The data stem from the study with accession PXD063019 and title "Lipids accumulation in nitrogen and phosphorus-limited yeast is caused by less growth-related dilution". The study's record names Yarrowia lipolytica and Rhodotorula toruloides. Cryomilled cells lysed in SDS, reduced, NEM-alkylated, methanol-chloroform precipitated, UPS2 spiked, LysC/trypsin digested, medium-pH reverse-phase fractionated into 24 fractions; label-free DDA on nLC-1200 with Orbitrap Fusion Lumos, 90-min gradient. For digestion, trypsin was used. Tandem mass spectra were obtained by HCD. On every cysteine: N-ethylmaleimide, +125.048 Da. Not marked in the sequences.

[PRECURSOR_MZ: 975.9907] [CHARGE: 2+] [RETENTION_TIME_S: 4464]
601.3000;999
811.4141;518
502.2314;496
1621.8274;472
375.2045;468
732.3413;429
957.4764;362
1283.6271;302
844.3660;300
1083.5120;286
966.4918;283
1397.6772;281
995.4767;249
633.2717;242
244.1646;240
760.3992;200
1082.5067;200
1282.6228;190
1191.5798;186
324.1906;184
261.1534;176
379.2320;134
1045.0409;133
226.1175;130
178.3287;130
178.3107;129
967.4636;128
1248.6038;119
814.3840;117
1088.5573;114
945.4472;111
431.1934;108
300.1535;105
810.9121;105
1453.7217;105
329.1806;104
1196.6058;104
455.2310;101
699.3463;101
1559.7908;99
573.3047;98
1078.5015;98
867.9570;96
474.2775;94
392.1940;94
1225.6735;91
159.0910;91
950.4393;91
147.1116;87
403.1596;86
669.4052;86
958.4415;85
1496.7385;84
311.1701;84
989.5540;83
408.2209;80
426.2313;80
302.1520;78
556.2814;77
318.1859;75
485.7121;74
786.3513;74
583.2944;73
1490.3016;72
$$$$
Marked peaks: y1 at 147.11; y2 at 261.15; b3 at 324.19; y3 at 392.19; b4 at 455.23; y13++ at 699.35; y7 at 760.40; y15++ at 814.38; b9 at 950.44; prec-NH3++ at 967.46; b10 at 1078.50; y10 at 1088.56; b11 at 1191.58; b12 at 1248.60; y13 at 1397.68; y14 at 1496.74; b15 at 1559.79
Potential peptides:
1) [-17.0265]-QLVMVGDHSQLGPTIMNK [0.99]
Modifications: cyclisation to pyroglutamate on the N-terminus
Chemical formula: C84H139N23O26S2
Calculated monoisotopic mass: 1949.9703 Da
Neutral mass: 1949.967 Da
Order not fixed by the main ion series: Q1-V3, G6-H8, P13-I15
Likely also present: QSLPAGLSLSPLASSDYSR [z=2] - b3 at 329.18; b4 at 426.23; y9 at 995.48; y10 at 1082.51; y12 at 1282.62